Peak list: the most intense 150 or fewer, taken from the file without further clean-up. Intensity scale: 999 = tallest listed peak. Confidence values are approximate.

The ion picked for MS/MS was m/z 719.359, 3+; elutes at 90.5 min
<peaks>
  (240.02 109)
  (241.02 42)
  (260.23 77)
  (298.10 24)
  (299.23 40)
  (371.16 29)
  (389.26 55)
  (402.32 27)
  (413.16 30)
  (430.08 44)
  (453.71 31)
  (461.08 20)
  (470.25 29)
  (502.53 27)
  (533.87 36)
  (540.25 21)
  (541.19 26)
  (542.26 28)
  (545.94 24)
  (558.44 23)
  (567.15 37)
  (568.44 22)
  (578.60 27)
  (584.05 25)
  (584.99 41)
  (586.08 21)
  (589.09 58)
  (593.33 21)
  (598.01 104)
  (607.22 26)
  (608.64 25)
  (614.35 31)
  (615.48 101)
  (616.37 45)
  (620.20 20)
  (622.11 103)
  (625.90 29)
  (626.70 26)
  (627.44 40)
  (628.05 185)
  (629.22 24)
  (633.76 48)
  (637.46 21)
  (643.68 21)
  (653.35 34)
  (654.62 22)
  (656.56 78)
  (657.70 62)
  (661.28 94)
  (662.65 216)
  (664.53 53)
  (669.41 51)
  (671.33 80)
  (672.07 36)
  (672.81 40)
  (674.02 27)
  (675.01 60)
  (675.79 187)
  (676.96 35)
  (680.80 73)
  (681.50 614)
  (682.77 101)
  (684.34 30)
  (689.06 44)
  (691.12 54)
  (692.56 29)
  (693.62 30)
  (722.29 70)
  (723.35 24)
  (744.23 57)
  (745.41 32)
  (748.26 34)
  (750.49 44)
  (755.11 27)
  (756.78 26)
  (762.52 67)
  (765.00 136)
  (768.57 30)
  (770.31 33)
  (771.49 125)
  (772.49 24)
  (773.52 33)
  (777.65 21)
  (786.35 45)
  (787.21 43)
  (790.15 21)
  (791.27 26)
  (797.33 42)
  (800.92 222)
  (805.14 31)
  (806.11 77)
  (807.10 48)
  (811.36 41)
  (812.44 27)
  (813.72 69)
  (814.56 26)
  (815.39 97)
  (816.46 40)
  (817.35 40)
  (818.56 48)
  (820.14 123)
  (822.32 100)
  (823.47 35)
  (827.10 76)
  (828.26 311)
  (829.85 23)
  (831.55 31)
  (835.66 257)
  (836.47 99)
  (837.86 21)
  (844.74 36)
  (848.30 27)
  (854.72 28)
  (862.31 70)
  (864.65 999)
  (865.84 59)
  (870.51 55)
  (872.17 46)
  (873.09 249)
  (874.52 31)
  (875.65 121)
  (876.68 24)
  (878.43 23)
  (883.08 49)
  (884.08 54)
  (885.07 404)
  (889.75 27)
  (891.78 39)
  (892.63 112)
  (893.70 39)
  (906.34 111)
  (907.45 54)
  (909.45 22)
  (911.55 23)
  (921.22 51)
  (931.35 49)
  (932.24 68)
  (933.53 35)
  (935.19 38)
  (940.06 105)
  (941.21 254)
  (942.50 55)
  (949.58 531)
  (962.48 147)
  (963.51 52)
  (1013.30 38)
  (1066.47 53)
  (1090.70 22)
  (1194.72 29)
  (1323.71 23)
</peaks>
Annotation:
mz,ion
260.23,y2+
389.26,y3+
413.16,b3+
598.01,b10++
615.48,y5+
616.37,y5+ iso1
628.05,y16+++
661.28,y11++
662.65,b11-H2O++ or b11-NH3++
675.79,b17+++
681.50,y17+++
722.29,b6+
723.35,b6+ iso1
771.49,b13++
815.39,y7+
816.46,y7+ iso1
822.32,y14++
828.26,b14++
875.65,b15-H2O++
906.34,b8+
907.45,b8+ iso1
940.06,b16-H2O++
941.21,y16++
962.48,y8+
963.51,y8+ iso1
1066.47,b9+
1090.70,y9+
Peptide call: DC[Carbamidomethyl]HTAHIAC[Carbamidomethyl]KFAELIEKI
Confidence: very strong, 99%
Share of listed intensity explained: 31% | Backbone bonds with an ion: 15 of 17 | Observed mass: 2155.055 Da

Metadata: Organism: Schizosaccharomyces pombe OY26. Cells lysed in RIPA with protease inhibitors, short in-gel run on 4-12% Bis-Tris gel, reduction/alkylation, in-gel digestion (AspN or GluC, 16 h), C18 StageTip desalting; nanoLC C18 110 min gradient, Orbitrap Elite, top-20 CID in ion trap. Sample conditions: strain: oy26; material: whole cell lysate; extract: in-gel digest with AspN. Protease: Asp-N. Run on LTQ Orbitrap Elite, fragmented with CID. Fragment m/z values are accurate only to about 0.5.